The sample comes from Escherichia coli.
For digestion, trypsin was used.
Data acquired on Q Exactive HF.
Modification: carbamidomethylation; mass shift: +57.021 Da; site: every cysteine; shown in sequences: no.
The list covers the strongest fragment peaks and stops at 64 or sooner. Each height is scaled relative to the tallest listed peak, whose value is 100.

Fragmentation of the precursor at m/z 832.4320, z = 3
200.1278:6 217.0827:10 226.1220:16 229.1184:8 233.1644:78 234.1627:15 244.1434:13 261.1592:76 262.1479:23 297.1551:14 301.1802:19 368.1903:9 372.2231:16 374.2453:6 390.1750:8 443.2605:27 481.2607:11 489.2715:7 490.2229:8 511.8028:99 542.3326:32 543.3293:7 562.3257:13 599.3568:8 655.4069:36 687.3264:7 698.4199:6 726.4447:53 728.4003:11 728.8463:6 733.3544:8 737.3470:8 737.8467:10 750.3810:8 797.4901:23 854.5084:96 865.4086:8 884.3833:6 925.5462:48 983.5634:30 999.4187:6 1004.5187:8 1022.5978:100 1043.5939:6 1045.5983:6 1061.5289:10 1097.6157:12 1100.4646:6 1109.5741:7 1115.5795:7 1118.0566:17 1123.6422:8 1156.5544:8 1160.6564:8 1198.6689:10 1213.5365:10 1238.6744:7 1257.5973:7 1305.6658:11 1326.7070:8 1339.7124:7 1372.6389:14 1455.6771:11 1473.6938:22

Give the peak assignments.
372.2231 y4
443.2605 y5 +A
542.3326 y6 +V
655.4069 y7 +L
726.4447 y8 +A
797.4901 y9 +A
854.5084 y10 +G
925.5462 y11 +A
1022.5978 y12 +P
511.8028 y12^2
1123.6422 y13 +T
562.3257 y13^2
1238.6744 y14 +D
1339.7124 y15 +T
1061.5289 y21^2
1118.0566 y22^2 +I
261.1592 b2 +LF
374.2453 b3 +I
489.2715 b4 +D
750.3810 b6 +NF
865.4086 b7 +D
1156.5544 b9 +KY
1257.5973 b10 +T
1372.6389 b11 +D
1473.6938 b12 +T
737.3470 b12^2
733.3544 b6-NH3
1455.6771 b12-H2O
233.1644 a2
217.0827 int. TD
229.1184 int. ID
297.1551 int. PAGA
368.1903 int. PAGAA
737.8467 b12^2 13C

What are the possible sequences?
#1 LFIDNFDKYTDTPAGAALVAAGPK, 99%

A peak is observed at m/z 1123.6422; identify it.
The signal at m/z 1123.6422 corresponds to y13, namely the last 13 residues (TPAGAALVAAGPK), charge 1+.

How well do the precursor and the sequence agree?
Referenced to the computed m/z of 832.4321, the error is -0.1 ppm.

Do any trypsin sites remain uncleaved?
1, C-terminal to K8.